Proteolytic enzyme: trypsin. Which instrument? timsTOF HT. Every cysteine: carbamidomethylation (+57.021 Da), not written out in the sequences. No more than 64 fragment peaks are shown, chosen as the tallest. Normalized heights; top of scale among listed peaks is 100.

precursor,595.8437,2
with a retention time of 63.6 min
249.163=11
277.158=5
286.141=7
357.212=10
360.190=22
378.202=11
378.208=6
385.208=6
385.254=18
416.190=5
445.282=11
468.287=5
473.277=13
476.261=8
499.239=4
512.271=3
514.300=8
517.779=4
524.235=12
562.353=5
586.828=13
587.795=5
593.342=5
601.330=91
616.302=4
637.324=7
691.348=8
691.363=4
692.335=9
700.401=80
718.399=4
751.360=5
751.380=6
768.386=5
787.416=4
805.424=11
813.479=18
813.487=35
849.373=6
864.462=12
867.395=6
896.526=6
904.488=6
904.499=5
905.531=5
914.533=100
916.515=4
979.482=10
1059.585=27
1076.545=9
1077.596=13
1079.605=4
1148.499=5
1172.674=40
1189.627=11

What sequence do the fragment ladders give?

The uncharged mass of the precursor at m/z 595.8437 (2+) is 1189.673 Da.

y ions: C-terminus first, starting mass water plus a proton (19.018):
y? 385.254: +366.236 = unidentified residues
y? 514.300: +129.046 = E
y? 601.330: +87.030 = S
y? 700.401: +99.071 = V
y? 813.479: +113.078 = L/I
y? 914.533: +101.054 = T
y? 1077.596: +163.063 = Y
From: last y ion; to: whole peptide (MH+); difference: 113.08 = L/I

b ladder, read from the N-terminal end, beginning with a proton (1.007):
b2 277.158: +276.151 = a gap that could be L/I + Y
b3 378.202: +101.044 = T

These steps get as far as LYTLVSE[366.236 Da], leaving the gaps open. L is written for L/I.

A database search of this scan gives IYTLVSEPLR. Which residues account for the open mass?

Gap 366.236 -> PLR (366.238)
The peptide's calculated mass is 1189.671 Da.

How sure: 0.99
Annotated peaks: y3 (385.254) | y4 (514.300) | y5 (601.330) | y6 (700.401) | y7 (813.479) | y8 (914.533) | y9 (1077.596) | b2 (277.158) | b3 (378.202) | y8-H2O (896.526) | y9-H2O (1059.585) | b3-H2O (360.190) | b4-H2O (473.277) | a2 (249.163)